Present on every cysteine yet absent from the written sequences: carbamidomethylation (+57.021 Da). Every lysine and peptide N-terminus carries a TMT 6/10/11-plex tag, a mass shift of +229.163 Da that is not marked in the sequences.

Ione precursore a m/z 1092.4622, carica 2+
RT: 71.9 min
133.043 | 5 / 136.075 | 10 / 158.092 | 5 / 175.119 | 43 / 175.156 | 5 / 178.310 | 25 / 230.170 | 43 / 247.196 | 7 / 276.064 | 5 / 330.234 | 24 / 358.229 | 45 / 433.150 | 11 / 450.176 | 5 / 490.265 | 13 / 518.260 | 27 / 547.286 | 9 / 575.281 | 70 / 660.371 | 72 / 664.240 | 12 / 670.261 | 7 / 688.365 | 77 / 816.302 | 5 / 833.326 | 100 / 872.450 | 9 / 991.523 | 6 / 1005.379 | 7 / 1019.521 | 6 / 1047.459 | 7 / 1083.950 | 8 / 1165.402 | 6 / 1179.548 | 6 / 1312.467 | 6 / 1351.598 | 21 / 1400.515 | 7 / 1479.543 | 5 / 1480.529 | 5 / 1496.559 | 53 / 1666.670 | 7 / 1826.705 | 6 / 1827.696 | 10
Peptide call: QCGLPSFCGDYGYCDR
Conf.: high, 99%
Competing matches: none
Modified residues: only the fixed ones
Monoisotopic mass: 2182.9073 Da
Precursor mass error: +1.1 ppm
Share of listed intensity explained: 93%
Backbone bonds with an ion: 11 of 15
Fragment annotation: 833.326 (y6), 688.365 (b4), 660.371 (a4), 575.281 (b3), 1496.559 (y12), 358.229 (b1), 175.119 (y1), 230.170 (tag ion), 518.260 (b2), 330.234 (a1), 1351.598 (b10), 490.265 (a2), 664.240 (int PSFCGD), 433.150 (y3-NH3), 1827.696 (y15+i), 136.075 (imm(Y)), 872.450 (b6), 547.286 (a3), 1083.950 (parent-NH3^2), 670.261 (y5), 1666.670 (y14), 1005.379 (y8), 1019.521 (b7), 1826.705 (y15), 1179.548 (b8), 1312.467 (y10), 991.523 (a7), 1165.402 (y9), 450.176 (y3), 133.043 (imm(C(cam))), 158.092 (y1-NH3), 276.064 (int CD), 1479.543 (y12-NH3), 816.302 (y6-NH3)

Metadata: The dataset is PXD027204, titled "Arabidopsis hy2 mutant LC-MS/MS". The sample was taken from Arabidopsis thaliana. Experimental condition: strain: Col-4; material: seedlings; genotype: wild type; medium: half-strength Murashige and Skoog, 1% sucrose, agar; fraction: 5. Digestion of the proteins employed trypsin. Fragmentation by HCD; spectra measured on Orbitrap Fusion Lumos.